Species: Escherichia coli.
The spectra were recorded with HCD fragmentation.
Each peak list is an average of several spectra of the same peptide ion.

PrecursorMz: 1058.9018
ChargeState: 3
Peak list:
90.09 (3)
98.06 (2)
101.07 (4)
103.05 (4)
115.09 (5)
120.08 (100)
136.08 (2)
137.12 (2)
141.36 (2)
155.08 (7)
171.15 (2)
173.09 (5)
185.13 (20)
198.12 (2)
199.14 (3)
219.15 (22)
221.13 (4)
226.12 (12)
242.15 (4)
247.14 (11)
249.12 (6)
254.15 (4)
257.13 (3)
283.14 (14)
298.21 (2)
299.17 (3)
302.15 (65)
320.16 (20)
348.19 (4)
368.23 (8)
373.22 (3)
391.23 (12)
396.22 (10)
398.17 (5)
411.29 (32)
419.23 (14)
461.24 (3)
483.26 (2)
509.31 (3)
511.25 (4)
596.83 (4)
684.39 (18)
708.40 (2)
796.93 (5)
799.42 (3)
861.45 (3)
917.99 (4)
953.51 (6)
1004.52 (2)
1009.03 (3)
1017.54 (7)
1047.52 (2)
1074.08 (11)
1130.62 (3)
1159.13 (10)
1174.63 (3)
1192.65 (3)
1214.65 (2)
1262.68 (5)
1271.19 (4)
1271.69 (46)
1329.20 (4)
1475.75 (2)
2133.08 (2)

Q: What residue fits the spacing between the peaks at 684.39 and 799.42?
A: Measured gap 115.03 versus residue mass 115.03: a match to aspartate (D).

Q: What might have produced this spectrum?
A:
#1 ATFVVDPQGIIQAIEVTAEGIGR(+10)DASDLLR(+10): firm, 99%

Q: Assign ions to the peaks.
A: 185.13 y(1), 298.21 y(2), 411.29 y(3), 684.39 y(6), 799.42 y(7), 1192.65 y(11), 596.83 y(11)(2+), 796.93 y(15)(2+), 861.45 y(16)(2+), 917.99 y(17)(2+), 953.51 y(18)(2+), 1017.54 y(19)(2+), 1074.08 y(20)(2+), 1130.62 y(21)(2+), 1159.13 y(22)(2+), 1271.69 y(24)(2+), 1329.20 y(25)(2+), 173.09 b(2), 320.16 b(3), 419.23 b(4), 1174.63 y(11)-H2O, 1009.03 y(19)-NH3(2+), 1214.65 y(23)-NH3(2+), 1262.68 y(24)-H2O(2+), 155.08 b(2)-H2O, 302.15 b(3)-H2O, 391.23 a(4), 171.15 int VV-CO, 198.12 int PQ-CO, 199.14 int VV, 219.15 int FV-CO, 221.13 int TF-CO, 226.12 int PQ, 242.15 int IQ, 247.14 int FV, 249.12 int TF, 283.14 int PQG, 299.17 int QGI, 348.19 int TFV, 396.22 int PQGI, 398.17 int DPQG, 461.24 int FVVD, 509.31 int PQGII, 101.07 Imm-Q, 120.08 Imm-F

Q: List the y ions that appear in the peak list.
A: y1, y2, y3, y6, y7, y11, y15, y16, y17, y18, y19, y20, y21, y22, y24 and y25.

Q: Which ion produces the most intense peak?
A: m/z 120.08, ion Imm-F, the immonium ion of phenylalanine.